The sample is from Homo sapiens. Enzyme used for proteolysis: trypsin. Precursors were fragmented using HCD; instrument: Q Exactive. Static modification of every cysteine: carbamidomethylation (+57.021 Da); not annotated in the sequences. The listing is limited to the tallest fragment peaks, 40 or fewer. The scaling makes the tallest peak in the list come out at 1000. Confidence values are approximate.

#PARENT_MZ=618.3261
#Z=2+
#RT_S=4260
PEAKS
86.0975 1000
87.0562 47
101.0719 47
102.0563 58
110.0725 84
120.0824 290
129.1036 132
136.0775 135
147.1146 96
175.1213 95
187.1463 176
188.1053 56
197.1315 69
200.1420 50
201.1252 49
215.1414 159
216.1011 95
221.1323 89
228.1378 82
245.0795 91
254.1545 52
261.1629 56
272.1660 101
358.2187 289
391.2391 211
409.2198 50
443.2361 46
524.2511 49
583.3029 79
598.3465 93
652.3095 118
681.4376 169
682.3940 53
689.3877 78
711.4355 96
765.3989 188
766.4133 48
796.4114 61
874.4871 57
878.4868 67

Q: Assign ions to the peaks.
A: 175.1213 y1; 409.2198 y3; 524.2511 y4; 652.3095 y5; 765.3989 y6; 878.4868 y7; 245.0795 b2; 102.0563 a1; 86.0975 immonium L/I; 101.0719 immonium Q; 120.0824 immonium F

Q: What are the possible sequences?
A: EDLLLQDFSR (99%)

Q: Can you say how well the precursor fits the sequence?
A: Calculated m/z 618.3170 implies an error of +14.8 ppm.

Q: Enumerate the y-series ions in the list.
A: y1, y3, y4, y5, y6 and y7.

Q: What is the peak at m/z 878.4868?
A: m/z 878.4868 is y7: the last 7 residues (LLQDFSR), charge 1+.

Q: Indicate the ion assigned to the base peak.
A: The ion immonium L/I gives the peak at m/z 86.0975; it corresponds to the immonium ion of leucine or isoleucine.